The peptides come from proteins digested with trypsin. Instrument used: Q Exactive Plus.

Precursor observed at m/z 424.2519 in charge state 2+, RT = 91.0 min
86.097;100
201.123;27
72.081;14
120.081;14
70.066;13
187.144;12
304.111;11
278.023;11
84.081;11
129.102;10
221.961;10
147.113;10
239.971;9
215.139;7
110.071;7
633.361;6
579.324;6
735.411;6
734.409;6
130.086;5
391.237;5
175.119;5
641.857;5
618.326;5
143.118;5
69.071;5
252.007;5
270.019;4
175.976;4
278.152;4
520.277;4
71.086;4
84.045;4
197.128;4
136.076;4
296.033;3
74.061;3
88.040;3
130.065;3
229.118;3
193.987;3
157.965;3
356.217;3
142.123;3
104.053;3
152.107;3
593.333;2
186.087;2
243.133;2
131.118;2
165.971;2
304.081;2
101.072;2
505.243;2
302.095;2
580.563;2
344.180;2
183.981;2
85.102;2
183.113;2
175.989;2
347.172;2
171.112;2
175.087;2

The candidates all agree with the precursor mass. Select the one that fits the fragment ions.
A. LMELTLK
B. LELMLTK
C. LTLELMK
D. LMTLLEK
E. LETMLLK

Selected: C, LTLELMK.

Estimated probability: 95%
Close rivals: LTELMLK (prob. 5%)
Fragment assignments, taking the likeliest candidate: imm. L/I 86.097, a2 187.144, imm. K-17 84.081, y1-18 129.102, y1 147.113, b2 215.139, y5 633.361, y6 734.409, y1-17 130.086, y3 391.237, y2 278.152, y4 520.277, imm. E-18 84.045, b2-18 197.128, imm. T 74.061, internal LEL 356.217, imm. M 104.053, internal TLE 344.180